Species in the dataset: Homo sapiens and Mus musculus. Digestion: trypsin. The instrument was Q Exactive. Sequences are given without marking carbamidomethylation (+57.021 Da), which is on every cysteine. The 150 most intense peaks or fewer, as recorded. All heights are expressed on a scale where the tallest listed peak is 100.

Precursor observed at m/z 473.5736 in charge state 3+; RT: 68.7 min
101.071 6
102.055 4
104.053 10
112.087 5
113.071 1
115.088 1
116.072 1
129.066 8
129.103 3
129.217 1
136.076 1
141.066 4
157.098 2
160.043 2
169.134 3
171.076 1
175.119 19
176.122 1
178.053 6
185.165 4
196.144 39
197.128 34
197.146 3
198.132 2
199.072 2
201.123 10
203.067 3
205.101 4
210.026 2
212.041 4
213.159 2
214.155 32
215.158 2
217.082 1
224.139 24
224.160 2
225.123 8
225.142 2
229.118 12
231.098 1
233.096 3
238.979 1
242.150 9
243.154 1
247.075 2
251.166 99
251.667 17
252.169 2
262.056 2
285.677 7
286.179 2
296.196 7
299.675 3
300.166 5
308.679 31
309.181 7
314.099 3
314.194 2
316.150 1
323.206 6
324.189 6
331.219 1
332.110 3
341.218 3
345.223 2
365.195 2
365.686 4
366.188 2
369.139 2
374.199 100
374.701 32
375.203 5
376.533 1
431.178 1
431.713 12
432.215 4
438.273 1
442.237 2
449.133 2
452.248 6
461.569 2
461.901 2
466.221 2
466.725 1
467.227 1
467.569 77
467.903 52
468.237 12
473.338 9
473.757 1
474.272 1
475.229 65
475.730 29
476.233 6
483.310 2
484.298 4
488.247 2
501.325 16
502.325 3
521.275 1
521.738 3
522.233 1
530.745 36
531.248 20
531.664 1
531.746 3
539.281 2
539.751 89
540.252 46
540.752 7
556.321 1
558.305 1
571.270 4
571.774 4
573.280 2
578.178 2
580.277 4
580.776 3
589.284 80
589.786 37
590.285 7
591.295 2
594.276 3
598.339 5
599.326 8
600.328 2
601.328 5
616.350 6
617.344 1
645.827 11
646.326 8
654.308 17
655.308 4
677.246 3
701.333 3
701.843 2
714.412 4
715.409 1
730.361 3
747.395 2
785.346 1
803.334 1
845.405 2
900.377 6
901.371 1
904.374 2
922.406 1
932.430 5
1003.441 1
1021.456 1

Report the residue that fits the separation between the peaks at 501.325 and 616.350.
Observed difference: 115.025. Matching residue: asparagine (N) with deamidation. Residue mass: 115.027.

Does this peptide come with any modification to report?
Yes, modified as follows: deamidation on N8.

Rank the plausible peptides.
QLVESDMN[Deamidated]GLRR - 99%

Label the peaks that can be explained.
101.071 is a1, 102.055 is Imm-E, 104.053 is Imm-M, 112.087 is Imm-R-NH3, 175.119 is y1, 176.122 is y1 13C, 185.165 is int. LV-CO, 199.072 is int. ES-H2O, 201.123 is int. VE-CO, 203.067 is int. SD, 213.159 is int. LV, 214.155 is a2, 215.158 is a2 13C, 217.082 is int. ES, 224.139 is b2-H2O, 225.123 is b2-NH3, 225.142 is b2-H2O 13C, 229.118 is int. VE, 242.150 is b2, 243.154 is b2 13C, 247.075 is int. DM, 251.166 is y4²⁺, 251.667 is y4²⁺ 13C, 252.169 is y4²⁺ 13C2, 300.166 is y5-NH3²⁺, 308.679 is y5²⁺, 309.181 is y5²⁺ 13C, 314.099 is int. ESD-H2O, 314.194 is y2-NH3, 316.150 is int. VES, 323.206 is b3-H2O, 324.189 is b3-NH3, 331.219 is y2, 332.110 is int. ESD, 341.218 is b3, 365.686 is y6-NH3²⁺, 366.188 is y6-NH3²⁺ 13C, 374.199 is y6²⁺, 374.701 is y6²⁺ 13C, 375.203 is y6²⁺ 13C2, 431.178 is int. VESD, 431.713 is y7²⁺, 432.215 is y7²⁺ 13C, 449.133 is int. SDMN[Deamidated], 452.248 is b4-H2O, 466.221 is y8-H2O²⁺, 466.725 is y8-H2O²⁺ 13C, 467.227 is y8-H2O²⁺ 13C2, 467.569 is parent-H2O³⁺, 467.903 is parent-H2O³⁺ 13C, 468.237 is parent-H2O³⁺ 13C2, 475.229 is y8²⁺, 475.730 is y8²⁺ 13C, 476.233 is y8²⁺ 13C2, 484.298 is y4-NH3, 501.325 is y4, 502.325 is y4 13C, 530.745 is y9-H2O²⁺, 531.248 is y9-H2O²⁺ 13C, 531.746 is y9-H2O²⁺ 13C2, 539.281 is b5-H2O, 539.751 is y9²⁺, 540.252 is y9²⁺ 13C, 540.752 is y9²⁺ 13C2, 580.277 is y10-H2O²⁺, 580.776 is y10-H2O²⁺ 13C, 589.284 is y10²⁺, 589.786 is y10²⁺ 13C, 590.285 is y10²⁺ 13C2, 599.326 is y5-NH3, 600.328 is y5-NH3 13C, 616.350 is y5, 645.827 is y11²⁺, 646.326 is y11²⁺ 13C, 654.308 is b6-H2O, 655.308 is b6-H2O 13C, 730.361 is y6-NH3, 747.395 is y6, 785.346 is b7-H2O, 900.377 is b8-H2O, 932.430 is y8-NH3

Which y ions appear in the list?
y1, y2, y4, y5, y6, y7, y8, y9, y10 and y11.

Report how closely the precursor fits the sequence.
Against the calculated m/z of 473.5734, the error is +0.4 ppm.